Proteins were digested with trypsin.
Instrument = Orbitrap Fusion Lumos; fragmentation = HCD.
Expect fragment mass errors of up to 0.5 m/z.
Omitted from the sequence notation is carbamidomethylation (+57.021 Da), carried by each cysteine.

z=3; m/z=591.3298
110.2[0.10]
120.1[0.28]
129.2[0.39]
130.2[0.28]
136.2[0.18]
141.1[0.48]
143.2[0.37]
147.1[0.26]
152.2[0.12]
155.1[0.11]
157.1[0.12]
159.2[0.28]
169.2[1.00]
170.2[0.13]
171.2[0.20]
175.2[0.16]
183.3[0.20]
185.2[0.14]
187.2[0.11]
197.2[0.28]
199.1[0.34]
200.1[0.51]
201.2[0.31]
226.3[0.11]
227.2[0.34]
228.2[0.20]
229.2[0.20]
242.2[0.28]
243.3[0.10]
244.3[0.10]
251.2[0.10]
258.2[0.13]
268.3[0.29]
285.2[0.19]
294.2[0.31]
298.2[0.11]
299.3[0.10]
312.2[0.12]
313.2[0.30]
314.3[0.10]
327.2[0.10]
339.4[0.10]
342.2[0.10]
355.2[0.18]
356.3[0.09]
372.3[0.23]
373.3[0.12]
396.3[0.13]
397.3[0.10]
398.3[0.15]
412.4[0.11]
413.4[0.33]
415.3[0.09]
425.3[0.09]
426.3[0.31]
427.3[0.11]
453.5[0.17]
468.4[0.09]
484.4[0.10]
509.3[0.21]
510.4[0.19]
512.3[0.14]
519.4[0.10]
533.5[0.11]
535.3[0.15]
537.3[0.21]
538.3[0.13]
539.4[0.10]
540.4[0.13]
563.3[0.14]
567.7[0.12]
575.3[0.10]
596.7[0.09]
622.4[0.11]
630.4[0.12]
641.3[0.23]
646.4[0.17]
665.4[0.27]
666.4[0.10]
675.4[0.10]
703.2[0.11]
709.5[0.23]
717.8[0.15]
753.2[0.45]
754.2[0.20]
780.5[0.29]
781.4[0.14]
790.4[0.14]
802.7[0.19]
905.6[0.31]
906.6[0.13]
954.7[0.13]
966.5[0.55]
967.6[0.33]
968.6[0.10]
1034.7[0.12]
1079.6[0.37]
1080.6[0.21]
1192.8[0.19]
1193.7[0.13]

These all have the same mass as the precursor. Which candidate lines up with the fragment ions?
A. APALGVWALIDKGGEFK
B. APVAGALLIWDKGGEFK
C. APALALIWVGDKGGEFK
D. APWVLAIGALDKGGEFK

APVAGALLIWDKGGEFK (B). b and y ions matched to peaks: 11 for A, 19 for B, 10 for C and 12 for D.

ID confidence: very strong
Peak annotations:
| m/z | ion |
|---|---|
| 120.1 | immonium F |
| 129.2 | y(1)-H2O |
| 141.1 | a(2) |
| 147.1 | y(1) |
| 159.2 | immonium W |
| 169.2 | b(2) |
| 268.3 | b(3) |
| 294.2 | y(2) |
| 396.3 | b(5) |
| 519.4 | y(5)-H2O |
| 537.3 | y(5) |
| 540.4 | y(9)²⁺ |
| 665.4 | y(6) |
| 666.4 | y(6) M+1 |
| 675.4 | b(14)²⁺ |
| 753.2 | y(14)²⁺ |
| 780.5 | y(7) |
| 781.4 | y(7) M+1 |
| 802.7 | y(15)²⁺ |
| 966.5 | y(8) |
| 967.6 | y(8) M+1 |
| 1079.6 | y(9) |
| 1080.6 | y(9) M+1 |
| 1192.8 | y(10) |
| 1193.7 | y(10) M+1 |